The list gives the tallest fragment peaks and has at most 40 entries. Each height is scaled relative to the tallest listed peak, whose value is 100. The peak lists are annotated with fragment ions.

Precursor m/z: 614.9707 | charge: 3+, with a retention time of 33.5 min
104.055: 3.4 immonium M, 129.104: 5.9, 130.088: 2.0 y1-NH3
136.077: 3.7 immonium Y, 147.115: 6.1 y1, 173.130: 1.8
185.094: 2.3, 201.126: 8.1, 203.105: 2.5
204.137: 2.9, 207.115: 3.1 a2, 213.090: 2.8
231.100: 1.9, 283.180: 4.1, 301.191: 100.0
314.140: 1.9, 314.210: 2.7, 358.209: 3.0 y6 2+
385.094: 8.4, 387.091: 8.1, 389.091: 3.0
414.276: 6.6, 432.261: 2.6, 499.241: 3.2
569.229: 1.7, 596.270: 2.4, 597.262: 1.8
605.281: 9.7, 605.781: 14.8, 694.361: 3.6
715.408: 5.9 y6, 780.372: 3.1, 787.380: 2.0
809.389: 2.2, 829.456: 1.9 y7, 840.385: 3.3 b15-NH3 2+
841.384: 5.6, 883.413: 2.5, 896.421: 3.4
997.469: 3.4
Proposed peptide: AYNKDYAGMNPDDIKK - weak
Observed mass: 1841.890 Da

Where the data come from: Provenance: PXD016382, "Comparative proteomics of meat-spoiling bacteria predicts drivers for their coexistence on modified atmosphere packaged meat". Digestion protease: trypsin. Recorded with HCD fragmentation (instrument: Q Exactive HF-X).